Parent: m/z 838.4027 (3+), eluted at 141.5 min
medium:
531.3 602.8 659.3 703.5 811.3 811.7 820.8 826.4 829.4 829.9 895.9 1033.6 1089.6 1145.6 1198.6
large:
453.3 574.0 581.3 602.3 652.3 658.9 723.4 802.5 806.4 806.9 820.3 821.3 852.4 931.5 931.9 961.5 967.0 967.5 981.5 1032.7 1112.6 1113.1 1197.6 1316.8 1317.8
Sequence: (+42.01)-VEK(+304.21)EEAGGGISEEEAAQYDR, 0.99
Theoretical neutral mass: 2512.1890 Da | Share of listed intensity explained: 62% | Bonds covered: 14 of 19 | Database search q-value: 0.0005 | Taxon: Homo sapiens
Fragment ions:
y3 453.3
b8^2 574.0
y4 581.3
b9^2 602.3
y5 652.3
b10^2 658.9
b3 703.5
y6 723.4
y7 852.4
b14^2 895.9
b15^2 931.5
b5 961.5
b16^2 967.0
y8 981.5
b6 1032.7
b6 iso1 1033.6
b7 1089.6
b18^2 1112.6
y10 1197.6
y10 iso1 1198.6
b10 1316.8
b10 iso1 1317.8

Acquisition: The sample was prepared from Homo sapiens. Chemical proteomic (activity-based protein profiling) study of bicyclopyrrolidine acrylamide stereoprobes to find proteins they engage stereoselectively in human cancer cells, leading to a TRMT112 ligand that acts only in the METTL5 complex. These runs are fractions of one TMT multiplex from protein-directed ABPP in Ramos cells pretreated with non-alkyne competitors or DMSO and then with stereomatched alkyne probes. Sample details: strain: Ramos; material: cells; extract: streptavidin enrichment of probe-labelled proteins (protein-directed ABPP); method: TMT multiplex, MS3, Orbitrap; multiplexed conditions: DMSO or competitors FWG-1A, FWG-1B, FWG-2A, FWG-2B (50 µM, 3 h) followed by alkyne probes FWG-3A, FWG-3B, FWG-4A, FWG-4B (10 µM, 1 h); fraction: 02. The digestion used trypsin. Acquired with CID fragmentation. Fragment tolerance: 0.5 m/z.